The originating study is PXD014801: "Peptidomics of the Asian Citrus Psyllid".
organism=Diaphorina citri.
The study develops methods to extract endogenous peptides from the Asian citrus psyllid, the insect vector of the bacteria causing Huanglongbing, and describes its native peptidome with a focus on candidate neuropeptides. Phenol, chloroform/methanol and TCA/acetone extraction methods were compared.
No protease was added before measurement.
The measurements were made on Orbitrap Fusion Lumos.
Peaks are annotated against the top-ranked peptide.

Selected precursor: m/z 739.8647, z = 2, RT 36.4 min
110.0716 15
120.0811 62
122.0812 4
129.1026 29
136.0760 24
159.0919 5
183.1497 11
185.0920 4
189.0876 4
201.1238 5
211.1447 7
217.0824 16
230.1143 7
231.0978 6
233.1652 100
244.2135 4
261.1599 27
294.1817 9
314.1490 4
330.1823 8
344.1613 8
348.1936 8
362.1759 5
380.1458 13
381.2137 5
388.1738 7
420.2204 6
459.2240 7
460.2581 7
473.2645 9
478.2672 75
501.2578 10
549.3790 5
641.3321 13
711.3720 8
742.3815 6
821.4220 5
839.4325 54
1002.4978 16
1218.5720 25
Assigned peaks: y2+ +FK = 294.1817 | y3+ +S = 381.2137 | y4+ +P = 478.2672 | y5+ +Y = 641.3321 | y6+ +T = 742.3815 | y7+ +P = 839.4325 | y7++ = 420.2204 | y8+ +Y = 1002.4978 | y10+ +SE = 1218.5720 | b2+ +FI = 261.1599 | b3+ +S = 348.1936 | y1-H2O+ = 129.1026 | y4-H2O+ = 460.2581 | y7-H2O+ = 821.4220 | b3-H2O+ = 330.1823 | b4-H2O+ = 459.2240 | a2+ = 233.1652 | PS internal = 185.0920 | SE-CO internal = 189.0876 | IS internal = 201.1238 | SE internal = 217.0824 | SEY internal = 380.1458 | immonium F = 120.0811 | immonium Y = 136.0760
Proposed sequence: FISEYPTYPSFK - 0.99
Mods: none
Chemical formula: C73H99N13O20
Calculated monoisotopic mass: 1477.7129 Da
Precursor mass error: +1.3 ppm
Matched intensity: 82%
Backbone bonds with an ion: 9 of 11
Organism: Diaphorina citri
Observed mass: 1477.715 Da